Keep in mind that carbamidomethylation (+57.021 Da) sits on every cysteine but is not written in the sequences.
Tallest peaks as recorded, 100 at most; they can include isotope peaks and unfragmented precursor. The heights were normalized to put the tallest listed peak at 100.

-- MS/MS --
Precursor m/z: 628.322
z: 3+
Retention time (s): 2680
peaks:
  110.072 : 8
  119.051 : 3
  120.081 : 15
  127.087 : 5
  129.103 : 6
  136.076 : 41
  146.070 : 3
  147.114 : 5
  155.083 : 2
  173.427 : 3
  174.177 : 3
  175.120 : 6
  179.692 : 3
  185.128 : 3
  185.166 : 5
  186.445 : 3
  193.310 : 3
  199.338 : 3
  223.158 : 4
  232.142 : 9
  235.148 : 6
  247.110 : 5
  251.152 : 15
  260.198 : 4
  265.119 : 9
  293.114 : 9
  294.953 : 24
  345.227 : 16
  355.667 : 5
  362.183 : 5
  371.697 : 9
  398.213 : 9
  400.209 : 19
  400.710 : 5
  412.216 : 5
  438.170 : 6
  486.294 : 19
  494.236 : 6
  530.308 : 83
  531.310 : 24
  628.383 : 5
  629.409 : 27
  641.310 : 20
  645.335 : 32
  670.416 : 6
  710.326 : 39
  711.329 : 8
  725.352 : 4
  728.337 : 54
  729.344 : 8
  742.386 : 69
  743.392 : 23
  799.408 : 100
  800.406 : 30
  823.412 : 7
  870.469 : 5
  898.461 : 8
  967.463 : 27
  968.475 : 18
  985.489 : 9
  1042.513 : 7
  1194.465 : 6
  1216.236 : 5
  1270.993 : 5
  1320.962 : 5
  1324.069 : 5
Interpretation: HLEGGFSIGSVGPDGQLGR - 99%
Molecular formula: C81H127N25O27
Theoretical neutral mass: 1881.9333 Da
Share of listed intensity explained: 73%
Species: Homo sapiens
Order not fixed by the main ion series: H1-L2, E3-G5, I8-S10, G15-Q16
Annotation:
110.072 → immonium H
120.081 → immonium F
127.087 → internal GP-CO
155.083 → internal GP
175.120 → y1+
223.158 → a2+
232.142 → y2+
251.152 → b2+
345.227 → y3+
355.667 → b7-H2O++
362.183 → b3-H2O+
371.697 → y7++
400.209 → y8++
400.710 → y8++ 13C
412.216 → b8-H2O++
494.236 → b5+
530.308 → y5+
531.310 → y5+ 13C
641.310 → b6+
645.335 → y6+
710.326 → b7-H2O+
711.329 → b7-H2O+ 13C
725.352 → y7-NH3+
728.337 → b7+
729.344 → b7+ 13C
742.386 → y7+
743.392 → y7+ 13C
799.408 → y8+
800.406 → y8+ 13C
823.412 → b8-H2O+
967.463 → b10-H2O+
968.475 → b10-H2O+ 13C
985.489 → b10+

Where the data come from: The specimen is from Homo sapiens. Ions fragmented via HCD.